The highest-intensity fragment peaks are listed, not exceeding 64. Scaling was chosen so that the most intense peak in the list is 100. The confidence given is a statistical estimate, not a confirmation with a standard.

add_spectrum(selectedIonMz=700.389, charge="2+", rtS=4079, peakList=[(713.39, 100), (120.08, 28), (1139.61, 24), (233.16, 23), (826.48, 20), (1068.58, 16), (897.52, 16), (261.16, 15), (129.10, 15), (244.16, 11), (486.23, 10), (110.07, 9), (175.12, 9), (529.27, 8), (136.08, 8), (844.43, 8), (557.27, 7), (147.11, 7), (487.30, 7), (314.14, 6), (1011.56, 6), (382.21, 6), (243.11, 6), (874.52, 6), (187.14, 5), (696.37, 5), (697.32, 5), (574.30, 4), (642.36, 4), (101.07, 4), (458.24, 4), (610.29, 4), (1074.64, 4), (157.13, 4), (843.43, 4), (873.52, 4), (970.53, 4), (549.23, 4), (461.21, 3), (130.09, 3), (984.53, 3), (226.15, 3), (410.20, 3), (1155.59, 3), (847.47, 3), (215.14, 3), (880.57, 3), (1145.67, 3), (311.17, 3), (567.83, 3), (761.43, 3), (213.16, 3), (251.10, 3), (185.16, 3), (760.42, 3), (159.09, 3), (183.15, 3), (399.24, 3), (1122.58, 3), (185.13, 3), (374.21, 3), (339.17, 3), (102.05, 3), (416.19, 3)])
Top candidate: LFAGNAIPELAQR
Confidence in the match: almost certain
Mods: none
Chemical formula: C63H102N18O18
Monoisotopic mass: 1398.7619 Da
Cleavages seen: 9 of 12
Fragment matches:
713.39 → y6
120.08 → imm(F)
1139.61 → y11
233.16 → a2
826.48 → y7
1068.58 → y10
897.52 → y8
261.16 → b2
486.23 → b5-NH3
175.12 → y1
557.27 → b6-NH3
487.30 → y4
314.14 → internal-AGNA
1011.56 → y9
243.11 → internal-AGN
696.37 → y6-NH3
574.30 → b6
101.07 → imm(Q)
157.13 → internal-AI-CO
1122.58 → y11-NH3
185.13 → internal-AI
374.21 → y3
102.05 → imm(E)

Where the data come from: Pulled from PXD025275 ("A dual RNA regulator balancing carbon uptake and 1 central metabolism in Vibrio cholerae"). The material is from Vibrio cholerae O1 biovar El Tor str. N16961. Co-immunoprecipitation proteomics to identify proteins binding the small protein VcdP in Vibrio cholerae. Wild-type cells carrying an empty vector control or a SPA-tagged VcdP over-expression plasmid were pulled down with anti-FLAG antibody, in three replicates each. The sample: material: cell lysate immunoprecipitate; genotype: wild type with SPA-tagged vcdP over-expression plasmid; treatment: anti-FLAG pull-down; medium: LB; time: mid-log phase. Proteins were digested with trypsin. Acquisition: HCD on Q Exactive Plus.